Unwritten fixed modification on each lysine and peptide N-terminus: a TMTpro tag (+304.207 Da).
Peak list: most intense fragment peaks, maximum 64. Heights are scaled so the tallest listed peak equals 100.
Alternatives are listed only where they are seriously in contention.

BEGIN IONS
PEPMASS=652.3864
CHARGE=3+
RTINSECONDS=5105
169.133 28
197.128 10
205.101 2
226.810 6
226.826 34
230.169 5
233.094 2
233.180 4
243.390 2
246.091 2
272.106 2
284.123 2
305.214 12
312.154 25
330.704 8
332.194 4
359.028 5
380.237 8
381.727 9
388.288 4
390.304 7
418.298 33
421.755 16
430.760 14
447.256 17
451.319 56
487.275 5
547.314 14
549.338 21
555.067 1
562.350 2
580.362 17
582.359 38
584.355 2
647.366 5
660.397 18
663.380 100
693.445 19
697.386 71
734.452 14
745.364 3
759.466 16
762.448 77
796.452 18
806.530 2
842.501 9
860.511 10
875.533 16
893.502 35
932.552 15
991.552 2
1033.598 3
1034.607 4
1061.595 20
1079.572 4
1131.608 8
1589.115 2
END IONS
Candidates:
1. NQLVTMASIIEK | 0.99
Mods: only the fixed ones
Error: -2.3 ppm
Neutral mass: 1954.137 Da
Stretches of unproven order: N1-Q2, A7-S8
What each peak is: intact tag (305.214), y1 (451.319), b2 (547.314), y2-H2O (562.350), y2 (580.362), b3 (660.397), y3 (693.445), b4 (759.466), y4 (806.530), b5-H2O (842.501), b5 (860.511), b6 (991.552), b8-H2O (1131.608)
Further peaks fit a co-eluting peptide: IMNVLGEPVDMK, charge 3, m/z 652.04; its peaks: b2 (549.338), y2 (582.359), b3 (663.380), y3 (697.386), b4 (762.448), y4 (796.452), b5 (875.533), y5 (893.502), b6 (932.552), b7 (1061.595), y7 (1079.572)

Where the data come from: Peptides were generated by digestion with trypsin. What were the spectra measured on? Orbitrap Fusion Lumos.